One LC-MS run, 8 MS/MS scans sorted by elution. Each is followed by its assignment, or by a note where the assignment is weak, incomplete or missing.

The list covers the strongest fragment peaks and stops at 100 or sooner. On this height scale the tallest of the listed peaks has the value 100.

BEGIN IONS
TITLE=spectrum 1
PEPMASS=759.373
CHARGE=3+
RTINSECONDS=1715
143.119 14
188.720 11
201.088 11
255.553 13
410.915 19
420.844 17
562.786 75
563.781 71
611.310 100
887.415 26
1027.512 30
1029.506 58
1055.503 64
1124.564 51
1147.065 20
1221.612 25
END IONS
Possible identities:
1. KEENEVSAPAPPPE(+57.02)EPNKEK 0.10
2. KEENEVSAPAPPPEE(+57.02)PNKEK 0.10
3. KEENEVSAPAPPPEEPNK(+57.02)EK 0.10
4. KEENEVSAPAPPPEEPNKE(+57.02)K 0.10
5. none of these 0.60
The fragments leave the site open.
Ions assigned, assuming the first: {"562.79": "y(9)++", "611.31": "y(10)++", "887.42": "b(8)", "1027.51": "y(8)", "1055.50": "b(10)", "1124.56": "y(9)", "1221.61": "y(10)"}

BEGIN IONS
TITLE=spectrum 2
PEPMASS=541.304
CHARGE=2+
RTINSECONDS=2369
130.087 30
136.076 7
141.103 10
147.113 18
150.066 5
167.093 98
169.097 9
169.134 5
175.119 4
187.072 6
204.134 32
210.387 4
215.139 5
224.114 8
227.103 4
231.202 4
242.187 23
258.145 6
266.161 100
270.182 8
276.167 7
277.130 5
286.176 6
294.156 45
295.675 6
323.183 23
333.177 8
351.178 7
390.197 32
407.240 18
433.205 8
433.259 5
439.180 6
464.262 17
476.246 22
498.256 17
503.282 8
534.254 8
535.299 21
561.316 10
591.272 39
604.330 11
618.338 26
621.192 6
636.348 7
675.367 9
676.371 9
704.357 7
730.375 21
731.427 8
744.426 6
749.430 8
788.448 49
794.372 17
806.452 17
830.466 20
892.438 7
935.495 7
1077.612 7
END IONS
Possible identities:
1. H(+57.02)VGVISVEGK 0.35
2. (+57.02)-HVGVISVEGK 0.15
3. none of these 0.50
The fragments leave the site open.
Ions assigned, assuming the first: {"130.09": "y(1)-NH3", "147.11": "y(1)", "167.09": "a(1)", "187.07": "internal-EG", "204.13": "y(2)", "266.16": "a(2)", "270.18": "internal-GVI", "294.16": "b(2)", "323.18": "a(3)", "333.18": "y(3)", "351.18": "b(3)", "731.43": "y(7)", "749.43": "b(7)", "788.45": "y(8)", "935.50": "b(9)"}

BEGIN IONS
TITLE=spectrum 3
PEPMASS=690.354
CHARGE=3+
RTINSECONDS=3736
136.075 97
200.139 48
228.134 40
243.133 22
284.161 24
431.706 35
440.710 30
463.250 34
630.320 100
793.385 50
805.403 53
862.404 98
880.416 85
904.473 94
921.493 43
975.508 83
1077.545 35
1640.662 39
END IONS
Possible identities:
1. RSDTGLYSITAVN(+0.98)NLGTASK 0.50
2. RSDTGLYSITAVNN(+0.98)LGTASK 0.35
The fragments leave the site open.
Ions assigned, assuming the first: {"136.08": "imm. Y", "200.14": "internal-NL-CO", "228.13": "internal-NL", "431.71": "b(8)-H2O++", "440.71": "b(8)++", "463.25": "y(5)", "630.32": "b(6)", "793.39": "b(7)", "805.40": "y(8)", "862.40": "b(8)-H2O", "880.42": "b(8)", "904.47": "y(9)", "975.51": "y(10)"}

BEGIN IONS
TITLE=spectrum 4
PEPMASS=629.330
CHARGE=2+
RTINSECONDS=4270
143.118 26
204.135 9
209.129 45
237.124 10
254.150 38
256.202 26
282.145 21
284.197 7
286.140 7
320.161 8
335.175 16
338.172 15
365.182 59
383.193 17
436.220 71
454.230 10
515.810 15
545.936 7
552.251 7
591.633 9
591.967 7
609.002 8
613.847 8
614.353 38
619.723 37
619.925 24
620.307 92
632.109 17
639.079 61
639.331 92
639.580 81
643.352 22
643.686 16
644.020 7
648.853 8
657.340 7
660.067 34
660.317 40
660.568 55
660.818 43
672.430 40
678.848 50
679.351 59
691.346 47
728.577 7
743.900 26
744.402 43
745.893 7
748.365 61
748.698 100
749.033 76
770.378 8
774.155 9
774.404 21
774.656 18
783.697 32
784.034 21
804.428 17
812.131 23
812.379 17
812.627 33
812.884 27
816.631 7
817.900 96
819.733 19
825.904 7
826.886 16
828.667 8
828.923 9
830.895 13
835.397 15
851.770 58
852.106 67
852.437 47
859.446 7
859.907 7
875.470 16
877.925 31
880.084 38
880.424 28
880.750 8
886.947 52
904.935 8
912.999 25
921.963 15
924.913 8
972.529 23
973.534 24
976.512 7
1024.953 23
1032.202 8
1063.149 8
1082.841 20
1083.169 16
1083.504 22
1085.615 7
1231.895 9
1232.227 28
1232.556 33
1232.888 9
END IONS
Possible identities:
1. LDPGAIMEQVK(+57.02) 0.10
2. LDPGAIM(+57.02)EQVK 0.05
3. LDPGAIME(+57.02)QVK 0.05
4. none of these 0.80
The fragments leave the site open.
Ions assigned, assuming the first: {"204.14": "y(1)", "365.18": "b(4)-H2O", "383.19": "b(4)", "436.22": "b(5)-H2O", "454.23": "b(5)", "691.35": "y(5)", "804.43": "y(6)", "875.47": "y(7)"}

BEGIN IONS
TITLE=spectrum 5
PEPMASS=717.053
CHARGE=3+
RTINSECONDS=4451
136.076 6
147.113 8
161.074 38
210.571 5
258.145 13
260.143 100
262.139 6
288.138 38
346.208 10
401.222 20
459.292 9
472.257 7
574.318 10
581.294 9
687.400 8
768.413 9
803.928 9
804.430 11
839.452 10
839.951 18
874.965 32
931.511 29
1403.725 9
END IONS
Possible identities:
1. (+57.02)-MVLAAAGGVEHQQLLDLAQK 0.70
2. none of these 0.30
Ions assigned: {"147.11": "y(1)", "161.07": "a(1)", "258.15": "y(2)-NH3", "260.14": "a(2)", "288.14": "b(2)", "346.21": "y(3)", "401.22": "b(3)", "459.29": "y(4)", "472.26": "b(4)", "574.32": "y(5)", "687.40": "y(6)", "768.41": "y(14)++", "803.93": "y(15)++", "804.43": "y(15)++ iso1", "839.45": "y(16)++", "839.95": "y(16)++ iso1", "874.97": "y(17)++", "931.51": "y(18)++"}

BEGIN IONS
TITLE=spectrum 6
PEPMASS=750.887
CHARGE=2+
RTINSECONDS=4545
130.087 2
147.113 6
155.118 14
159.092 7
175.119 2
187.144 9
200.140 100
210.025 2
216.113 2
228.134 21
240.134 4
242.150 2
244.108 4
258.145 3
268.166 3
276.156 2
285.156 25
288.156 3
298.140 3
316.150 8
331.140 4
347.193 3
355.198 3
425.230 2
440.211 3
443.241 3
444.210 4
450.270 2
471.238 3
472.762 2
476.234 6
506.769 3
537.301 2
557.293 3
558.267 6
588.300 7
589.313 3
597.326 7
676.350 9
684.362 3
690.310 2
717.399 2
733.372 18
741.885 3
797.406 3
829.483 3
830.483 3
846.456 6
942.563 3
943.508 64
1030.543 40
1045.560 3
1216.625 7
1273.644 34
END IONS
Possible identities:
1. (+57.02)-GIGWSPLGSLEAEK 0.70
2. none of these 0.30
Ions assigned: {"130.09": "y(1)-NH3", "147.11": "y(1)", "159.09": "imm. W", "200.14": "a(2)", "216.11": "internal-GW-CO", "228.13": "b(2)", "244.11": "internal-GW", "258.15": "y(2)-H2O", "268.17": "internal-PLG", "276.16": "y(2)", "285.16": "b(3)", "331.14": "internal-GWS", "347.19": "y(3)", "355.20": "internal-SPLG", "443.24": "a(4)", "471.24": "b(4)", "476.23": "y(4)", "506.77": "y(10)-H2O++", "558.27": "b(5)", "589.31": "y(5)", "597.33": "internal-PLGSLE", "676.35": "y(6)", "733.37": "y(7)", "741.89": "precursor-H2O++", "846.46": "y(8)", "943.51": "y(9)", "1030.54": "y(10)", "1216.63": "y(11)", "1273.64": "y(12)"}

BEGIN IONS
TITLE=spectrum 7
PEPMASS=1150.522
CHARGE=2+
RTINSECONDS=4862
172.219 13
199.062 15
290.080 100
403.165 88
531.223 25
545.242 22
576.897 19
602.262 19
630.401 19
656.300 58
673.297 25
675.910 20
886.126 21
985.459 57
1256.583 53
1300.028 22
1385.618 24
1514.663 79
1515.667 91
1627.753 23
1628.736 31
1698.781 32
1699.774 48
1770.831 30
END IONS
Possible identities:
1. C(+57.02)ELQAALEEAEASLEH(+57.02)EEGK 0.30
2. C(+57.02)EIQAALEEAEASLEH(+57.02)EEGK 0.30
3. C(+57.02)ELQAALEEAEASLEHEE(+57.02)GK 0.05
4. C(+57.02)ELQAALEEAEASLEHE(+57.02)EGK 0.05
5. none of these 0.30
Ions assigned, assuming the first: {"290.08": "b(2)", "403.17": "b(3)", "531.22": "b(4)", "602.26": "b(5)", "656.30": "y(5)", "673.30": "b(6)", "985.46": "y(8)", "1256.58": "y(11)", "1385.62": "y(12)", "1514.66": "y(13)", "1515.67": "y(13) iso1", "1627.75": "y(14)", "1698.78": "y(15)", "1699.77": "y(15) iso1"}

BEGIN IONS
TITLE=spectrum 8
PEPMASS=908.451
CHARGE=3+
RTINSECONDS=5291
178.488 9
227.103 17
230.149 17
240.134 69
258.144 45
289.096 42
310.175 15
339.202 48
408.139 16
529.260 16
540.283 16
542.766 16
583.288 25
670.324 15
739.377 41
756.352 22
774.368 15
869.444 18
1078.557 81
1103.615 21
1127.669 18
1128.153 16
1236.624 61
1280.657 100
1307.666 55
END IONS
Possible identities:
1. (+57.02)-VTVGDSASLQC(+57.02)QLAGTPEIGVSWYK 0.40
2. none of these 0.60
Ions assigned: {"227.10": "internal-PE", "230.15": "a(2)", "240.13": "b(2)-H2O", "258.14": "b(2)", "289.10": "internal-QC(+57.02)", "310.18": "y(2)", "339.20": "b(3)-H2O", "529.26": "b(5)", "583.29": "y(4)", "739.38": "y(6)", "756.35": "b(8)-H2O", "774.37": "b(8)", "869.44": "b(9)-H2O", "1078.56": "y(9)", "1236.62": "y(11)", "1307.67": "y(12)"}

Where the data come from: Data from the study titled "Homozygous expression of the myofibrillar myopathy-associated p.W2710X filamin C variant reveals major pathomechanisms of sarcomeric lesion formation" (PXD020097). Sample source (organism): Mus musculus. Digestion was done with trypsin. Which instrument? Q Exactive.